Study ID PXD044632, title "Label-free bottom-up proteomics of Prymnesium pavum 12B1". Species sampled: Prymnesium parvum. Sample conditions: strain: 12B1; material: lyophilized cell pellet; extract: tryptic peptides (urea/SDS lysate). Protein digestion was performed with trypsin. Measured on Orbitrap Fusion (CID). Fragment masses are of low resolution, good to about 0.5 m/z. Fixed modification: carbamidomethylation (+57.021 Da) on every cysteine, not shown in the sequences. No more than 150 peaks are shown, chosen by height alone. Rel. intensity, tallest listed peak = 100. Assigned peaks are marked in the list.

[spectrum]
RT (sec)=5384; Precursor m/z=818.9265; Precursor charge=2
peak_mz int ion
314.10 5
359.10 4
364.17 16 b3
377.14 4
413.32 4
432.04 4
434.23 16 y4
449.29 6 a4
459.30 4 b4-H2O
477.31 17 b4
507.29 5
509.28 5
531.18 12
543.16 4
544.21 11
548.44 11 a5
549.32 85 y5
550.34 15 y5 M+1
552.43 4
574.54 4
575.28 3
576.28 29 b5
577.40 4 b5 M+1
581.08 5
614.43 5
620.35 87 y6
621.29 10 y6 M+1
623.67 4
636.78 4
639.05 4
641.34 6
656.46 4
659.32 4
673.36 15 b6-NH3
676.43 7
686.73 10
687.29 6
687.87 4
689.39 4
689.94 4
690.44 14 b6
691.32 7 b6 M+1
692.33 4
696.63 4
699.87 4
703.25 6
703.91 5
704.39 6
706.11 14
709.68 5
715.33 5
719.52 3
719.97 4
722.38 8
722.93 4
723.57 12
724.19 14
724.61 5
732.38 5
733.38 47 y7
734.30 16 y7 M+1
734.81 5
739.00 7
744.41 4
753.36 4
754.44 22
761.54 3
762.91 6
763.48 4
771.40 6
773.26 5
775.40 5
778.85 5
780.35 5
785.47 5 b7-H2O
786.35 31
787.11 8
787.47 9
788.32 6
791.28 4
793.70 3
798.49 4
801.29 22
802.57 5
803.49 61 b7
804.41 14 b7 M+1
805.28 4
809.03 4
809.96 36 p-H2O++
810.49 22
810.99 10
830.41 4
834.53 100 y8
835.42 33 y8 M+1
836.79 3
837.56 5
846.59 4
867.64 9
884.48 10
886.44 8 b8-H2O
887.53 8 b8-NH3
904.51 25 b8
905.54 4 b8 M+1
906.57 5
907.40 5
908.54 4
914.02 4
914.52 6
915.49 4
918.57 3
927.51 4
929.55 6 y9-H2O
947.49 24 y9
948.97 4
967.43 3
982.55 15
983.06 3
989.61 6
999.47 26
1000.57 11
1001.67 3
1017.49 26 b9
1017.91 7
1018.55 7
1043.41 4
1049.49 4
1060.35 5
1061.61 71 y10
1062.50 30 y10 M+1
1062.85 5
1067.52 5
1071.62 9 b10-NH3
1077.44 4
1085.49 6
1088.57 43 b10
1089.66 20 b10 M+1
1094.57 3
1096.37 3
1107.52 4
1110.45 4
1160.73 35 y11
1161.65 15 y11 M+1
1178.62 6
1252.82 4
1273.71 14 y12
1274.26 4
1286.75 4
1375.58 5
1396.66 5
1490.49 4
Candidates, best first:
#1 YAEIVNITLAN[+0.9840]GTTR (98%)
Modifications: deamidation on N11
Calculated mass: 1635.8468 Da
Precursor error: -5.1 ppm
Backbone bonds with an ion: 9 of 14
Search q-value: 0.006
From protein: Vacuolar proton pump subunit B (AB1Y20_020079, A0AB34JWJ6)
Location: 43-57
Species: Prymnesium parvum
Observed mass: 1635.838 Da